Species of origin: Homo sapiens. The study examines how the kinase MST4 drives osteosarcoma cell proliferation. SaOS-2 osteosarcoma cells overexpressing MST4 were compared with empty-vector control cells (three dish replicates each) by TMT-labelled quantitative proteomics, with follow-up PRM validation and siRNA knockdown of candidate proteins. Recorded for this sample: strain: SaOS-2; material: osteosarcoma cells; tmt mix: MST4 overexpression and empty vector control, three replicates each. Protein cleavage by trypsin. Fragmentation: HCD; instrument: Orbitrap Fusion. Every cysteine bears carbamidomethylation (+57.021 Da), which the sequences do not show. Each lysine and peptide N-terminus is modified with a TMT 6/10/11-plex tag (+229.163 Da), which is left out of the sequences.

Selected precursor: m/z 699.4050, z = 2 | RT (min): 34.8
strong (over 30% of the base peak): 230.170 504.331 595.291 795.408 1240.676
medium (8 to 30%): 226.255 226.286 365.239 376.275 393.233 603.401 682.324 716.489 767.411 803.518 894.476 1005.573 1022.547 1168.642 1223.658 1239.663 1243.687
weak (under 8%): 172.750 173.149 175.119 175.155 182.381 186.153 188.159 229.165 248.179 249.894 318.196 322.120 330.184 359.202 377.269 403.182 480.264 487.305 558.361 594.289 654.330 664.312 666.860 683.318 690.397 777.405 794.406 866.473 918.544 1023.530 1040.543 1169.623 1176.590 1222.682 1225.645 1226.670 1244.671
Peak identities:
mz,ion
376.275,y1
504.331,y2
603.401,y3
716.489,y4
803.518,y5
918.544,y6
1005.573,y7
393.233,b1
480.264,b2
595.291,b3
682.324,b4
795.408,b5
894.476,b6
487.305,y2-NH3
664.312,b4-H2O
365.239,a1
654.330,a4
767.411,a5
690.397,p-H2O 2+
403.182,int SDSL
230.170,intact tag
Candidates:
* YSDSLVQK: very strong
PTMs: only the fixed ones
Molecular formula: C57[13C]8H106N12[15N]2O19
Calculated mass: 1396.7968 Da
Share of listed intensity explained: 64%
Backbone bonds with an ion: 7 of 7
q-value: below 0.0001
From protein: DNA mismatch repair protein Msh6 (MSH6, P52701)
Residues: 469-476
Species: Homo sapiens
Observed mass: 1396.795 Da
Order not fixed by the main ion series: none